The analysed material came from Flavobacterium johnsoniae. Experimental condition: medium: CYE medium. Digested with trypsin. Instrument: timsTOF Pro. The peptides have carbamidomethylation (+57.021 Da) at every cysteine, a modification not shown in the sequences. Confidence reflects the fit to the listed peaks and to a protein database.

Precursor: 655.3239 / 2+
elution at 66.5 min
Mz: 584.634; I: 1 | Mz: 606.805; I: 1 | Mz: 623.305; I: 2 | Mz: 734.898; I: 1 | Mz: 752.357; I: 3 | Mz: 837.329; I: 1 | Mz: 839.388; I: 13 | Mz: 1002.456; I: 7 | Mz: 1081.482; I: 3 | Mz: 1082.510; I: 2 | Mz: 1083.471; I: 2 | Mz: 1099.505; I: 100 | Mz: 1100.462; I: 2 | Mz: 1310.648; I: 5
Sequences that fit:
* PIPYSEFNNTK: firm
Molecular formula: C60H88N14O19
Calculated monoisotopic mass: 1308.6350 Da
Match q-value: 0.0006
Protein match: Starch-binding associating with outer membrane (SAMN05444388_101373, A0A1M5GES7)
Location: 494-504
Organism: Flavobacterium johnsoniae
Termini: one end was not made by the enzyme
Interpreted peaks:
606.81,y_10^2
623.31,y_5
752.36,y_6
839.39,y_7
1002.46,y_8
1081.48,y_9-18
1099.51,y_9